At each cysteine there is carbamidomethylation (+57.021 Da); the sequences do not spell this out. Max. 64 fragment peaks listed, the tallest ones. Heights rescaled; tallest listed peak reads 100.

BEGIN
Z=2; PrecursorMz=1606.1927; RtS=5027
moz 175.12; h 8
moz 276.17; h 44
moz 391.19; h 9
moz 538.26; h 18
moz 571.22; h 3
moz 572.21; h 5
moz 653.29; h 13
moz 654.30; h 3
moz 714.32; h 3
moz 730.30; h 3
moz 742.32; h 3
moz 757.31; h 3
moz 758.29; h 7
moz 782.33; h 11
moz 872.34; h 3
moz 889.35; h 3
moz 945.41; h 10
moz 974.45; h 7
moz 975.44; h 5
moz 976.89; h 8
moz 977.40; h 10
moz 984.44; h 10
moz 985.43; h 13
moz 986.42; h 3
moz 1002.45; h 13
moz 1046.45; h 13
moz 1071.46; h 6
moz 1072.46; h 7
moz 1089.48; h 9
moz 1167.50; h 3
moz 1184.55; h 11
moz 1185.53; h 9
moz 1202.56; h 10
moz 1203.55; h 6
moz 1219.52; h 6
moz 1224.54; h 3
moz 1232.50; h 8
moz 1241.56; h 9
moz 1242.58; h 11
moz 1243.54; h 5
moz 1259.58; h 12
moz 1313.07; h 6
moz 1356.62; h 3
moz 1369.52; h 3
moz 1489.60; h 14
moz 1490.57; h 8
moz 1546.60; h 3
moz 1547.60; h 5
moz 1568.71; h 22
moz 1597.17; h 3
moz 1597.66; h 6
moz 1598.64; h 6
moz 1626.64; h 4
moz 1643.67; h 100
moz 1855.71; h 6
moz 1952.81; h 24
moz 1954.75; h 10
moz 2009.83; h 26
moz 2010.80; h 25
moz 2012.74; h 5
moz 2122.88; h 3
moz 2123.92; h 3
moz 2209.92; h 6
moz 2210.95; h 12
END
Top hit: GWSGNSWGGISLGPPDPGPCGETYEDFDTR (near certain)
Formula: C140H195N37O49S; Monoisotopic mass: 3210.3625 Da; Taxon: Homo sapiens; Measured neutral mass: 3210.371 Da
Annotation: 175.12 -> y1, 276.17 -> y2, 391.19 -> y3, 538.26 -> y4, 571.22 -> b6-H2O, 572.21 -> b6-NH3, 653.29 -> y5, 757.31 -> b7-H2O, 758.29 -> b7-NH3, 782.33 -> y6, 872.34 -> b9-NH3, 889.35 -> b9, 945.41 -> y7, 974.45 -> a10, 976.89 -> y17++, 984.44 -> b10-H2O, 985.43 -> b10-NH3, 1002.45 -> b10, 1046.45 -> y8, 1071.46 -> b11-H2O, 1072.46 -> b11-NH3, 1089.48 -> b11, 1184.55 -> b12-H2O, 1185.53 -> b12-NH3, 1202.56 -> b12, 1232.50 -> y10, 1241.56 -> b13-H2O, 1242.58 -> b13-NH3, 1259.58 -> b13, 1356.62 -> b14, 1489.60 -> y12, 1546.60 -> y13, 1547.60 -> y13 isotope, 1568.71 -> b16, 1597.17 -> precursor-H2O++, 1597.66 -> precursor-NH3++, 1626.64 -> y14-NH3, 1643.67 -> y14, 1855.71 -> y16, 1952.81 -> y17, 2009.83 -> y18, 2122.88 -> y19, 2209.92 -> y20

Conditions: The specimen is from Homo sapiens. Digested with trypsin. Fragmentation: HCD.